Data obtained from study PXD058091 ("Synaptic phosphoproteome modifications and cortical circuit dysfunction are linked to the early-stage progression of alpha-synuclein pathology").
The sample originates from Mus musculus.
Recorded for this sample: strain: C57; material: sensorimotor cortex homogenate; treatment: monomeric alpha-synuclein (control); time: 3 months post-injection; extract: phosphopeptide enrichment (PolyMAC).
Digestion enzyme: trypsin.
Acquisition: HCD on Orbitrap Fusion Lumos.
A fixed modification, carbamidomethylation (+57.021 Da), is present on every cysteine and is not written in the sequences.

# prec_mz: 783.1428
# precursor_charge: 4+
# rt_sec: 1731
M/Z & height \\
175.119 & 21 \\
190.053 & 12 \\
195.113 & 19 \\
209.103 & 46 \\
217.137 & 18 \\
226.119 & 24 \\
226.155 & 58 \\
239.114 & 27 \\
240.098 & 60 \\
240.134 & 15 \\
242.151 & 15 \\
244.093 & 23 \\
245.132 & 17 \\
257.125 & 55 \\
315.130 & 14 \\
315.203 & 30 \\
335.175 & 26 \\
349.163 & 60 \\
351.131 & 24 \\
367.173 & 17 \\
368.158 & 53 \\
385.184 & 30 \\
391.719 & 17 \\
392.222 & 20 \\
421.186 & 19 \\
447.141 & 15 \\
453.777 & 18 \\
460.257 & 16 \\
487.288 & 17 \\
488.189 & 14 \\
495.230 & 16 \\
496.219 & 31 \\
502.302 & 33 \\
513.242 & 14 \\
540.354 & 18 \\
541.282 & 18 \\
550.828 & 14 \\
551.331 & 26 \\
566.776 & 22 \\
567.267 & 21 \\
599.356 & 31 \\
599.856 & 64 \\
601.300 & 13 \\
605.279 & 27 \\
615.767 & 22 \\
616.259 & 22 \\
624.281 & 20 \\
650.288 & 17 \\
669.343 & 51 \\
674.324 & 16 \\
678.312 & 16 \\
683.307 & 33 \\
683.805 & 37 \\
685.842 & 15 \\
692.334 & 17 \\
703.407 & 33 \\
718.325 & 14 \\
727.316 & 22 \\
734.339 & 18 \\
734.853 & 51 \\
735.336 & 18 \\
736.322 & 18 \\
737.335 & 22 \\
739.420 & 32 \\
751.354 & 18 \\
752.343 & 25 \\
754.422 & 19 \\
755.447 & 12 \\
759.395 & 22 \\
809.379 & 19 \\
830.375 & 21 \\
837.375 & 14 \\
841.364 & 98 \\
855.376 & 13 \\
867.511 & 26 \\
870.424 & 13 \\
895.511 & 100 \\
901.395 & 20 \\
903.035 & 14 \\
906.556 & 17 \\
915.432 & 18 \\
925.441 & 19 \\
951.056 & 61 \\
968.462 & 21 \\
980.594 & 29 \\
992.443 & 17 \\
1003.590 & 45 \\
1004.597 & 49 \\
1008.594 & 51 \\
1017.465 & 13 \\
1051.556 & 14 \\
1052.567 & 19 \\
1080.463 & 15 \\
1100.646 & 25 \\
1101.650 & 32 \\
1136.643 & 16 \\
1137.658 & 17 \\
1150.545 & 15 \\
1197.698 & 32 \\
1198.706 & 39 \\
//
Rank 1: RQQQQLLIQQQQQQQQQQPQQNHMS, 90%
Chemical formula: C127H209N47O44S | Share of listed intensity explained: 18% | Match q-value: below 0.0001 | Species: Mus musculus | Observed mass: 3128.542 Da | Order taken from the database: R1-Q4, P19-Q21, N22-S25
Matched peaks:
335.175: b5++
391.719: b6++
421.186: y7++
488.189: y4+
541.282: b4+
669.343: b5+
841.364: y7+
867.511: a7+
895.511: b7+
980.594: a8+
1008.594: b8+
1080.463: y9-NH3+
1136.643: b9+